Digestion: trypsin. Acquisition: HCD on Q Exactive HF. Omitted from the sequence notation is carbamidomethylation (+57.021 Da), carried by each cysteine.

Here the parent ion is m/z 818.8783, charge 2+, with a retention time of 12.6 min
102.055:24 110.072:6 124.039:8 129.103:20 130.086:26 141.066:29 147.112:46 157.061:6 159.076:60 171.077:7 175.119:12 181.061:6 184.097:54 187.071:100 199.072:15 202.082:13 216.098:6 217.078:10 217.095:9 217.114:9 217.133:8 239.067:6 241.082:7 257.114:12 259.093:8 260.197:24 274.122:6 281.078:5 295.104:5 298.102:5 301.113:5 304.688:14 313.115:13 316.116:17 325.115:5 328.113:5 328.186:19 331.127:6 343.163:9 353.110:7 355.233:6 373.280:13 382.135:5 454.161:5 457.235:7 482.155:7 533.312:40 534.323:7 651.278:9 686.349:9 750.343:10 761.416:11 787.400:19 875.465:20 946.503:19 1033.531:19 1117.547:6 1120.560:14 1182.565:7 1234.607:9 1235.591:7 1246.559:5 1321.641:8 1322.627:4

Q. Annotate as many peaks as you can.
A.
y1	147.112
y2	260.197
y3	373.280
y4	533.312
y5	761.416
y6	875.465
y7	946.503
y8	1033.531
y9	1120.560
y10	1234.607
y11	1321.641
b2	187.071
b3	316.116
y1-H2O	129.103
y1-NH3	130.086
b3-H2O	298.102
a2	159.076
internal SN	202.082
internal EE-H2O	241.082
internal EE	259.093
internal CL	274.122
internal ESN-H2O	313.115
internal ESN	331.127
internal NK(succ)	343.163
immonium E	102.055

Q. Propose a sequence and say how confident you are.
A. GEESNSSANK(succ)CLLK [0.99]